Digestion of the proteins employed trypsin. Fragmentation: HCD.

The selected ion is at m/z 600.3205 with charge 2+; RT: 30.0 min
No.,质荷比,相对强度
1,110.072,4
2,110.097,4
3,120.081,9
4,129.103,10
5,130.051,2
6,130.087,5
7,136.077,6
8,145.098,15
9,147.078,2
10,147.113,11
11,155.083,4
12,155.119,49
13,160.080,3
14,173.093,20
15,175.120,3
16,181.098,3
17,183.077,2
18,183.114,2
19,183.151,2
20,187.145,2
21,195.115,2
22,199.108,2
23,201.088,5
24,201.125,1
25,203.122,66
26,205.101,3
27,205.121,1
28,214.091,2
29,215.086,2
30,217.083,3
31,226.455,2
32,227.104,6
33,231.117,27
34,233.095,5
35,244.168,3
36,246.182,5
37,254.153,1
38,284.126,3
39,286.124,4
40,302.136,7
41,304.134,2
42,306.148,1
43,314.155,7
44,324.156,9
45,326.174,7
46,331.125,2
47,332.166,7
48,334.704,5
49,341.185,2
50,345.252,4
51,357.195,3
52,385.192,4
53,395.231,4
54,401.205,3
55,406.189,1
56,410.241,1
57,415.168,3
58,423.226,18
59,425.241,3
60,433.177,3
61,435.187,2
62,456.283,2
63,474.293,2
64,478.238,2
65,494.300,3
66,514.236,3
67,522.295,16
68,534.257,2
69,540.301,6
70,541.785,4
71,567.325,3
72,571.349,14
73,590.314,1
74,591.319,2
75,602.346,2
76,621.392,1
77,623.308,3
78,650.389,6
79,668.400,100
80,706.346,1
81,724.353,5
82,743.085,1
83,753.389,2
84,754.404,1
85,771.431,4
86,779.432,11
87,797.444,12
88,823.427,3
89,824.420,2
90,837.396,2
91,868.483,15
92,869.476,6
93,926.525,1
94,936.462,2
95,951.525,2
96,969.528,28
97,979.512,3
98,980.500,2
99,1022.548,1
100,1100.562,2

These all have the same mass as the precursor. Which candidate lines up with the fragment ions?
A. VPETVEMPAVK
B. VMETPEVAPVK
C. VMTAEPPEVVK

Chosen: C (VMTAEPPEVVK).

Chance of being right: 0.99
Fragment assignments: 129.103: y1-H2O, 130.087: y1-NH3, 145.098: int. TA-CO, 147.113: y1, 155.083: int. TA-H2O, 173.093: int. TA, 183.077: int. AE-H2O, 195.115: int. PP, 199.108: int. EP-CO, 201.088: int. AE, 203.122: a2, 205.101: int. MT-CO, 215.086: int. MT-H2O, 227.104: int. EP, 231.117: b2, 233.095: int. MT, 246.182: y2, 284.126: int. TAE-H2O, 286.124: int. MTA-H2O, 302.136: int. TAE, 304.134: int. MTA, 306.148: int. EPP-H2O, 314.155: b3-H2O, 324.156: int. EPP, 326.174: int. PEV, 332.166: b3, 334.704: y6 2+, 345.252: y3, 385.192: b4-H2O, 423.226: int. PPEV, 425.241: int. PEVV, 433.177: int. MTAE, 456.283: y4-H2O, 474.293: y4, 514.236: b5-H2O, 522.295: int. PPEVV, 541.785: y10-H2O 2+, 571.349: y5, 591.319: prec-H2O 2+, 650.389: y6-H2O, 668.400: y6, 779.432: y7-H2O, 797.444: y7, 868.483: y8, 936.462: b9-H2O, 951.525: y9-H2O, 969.528: y9, 1100.562: y10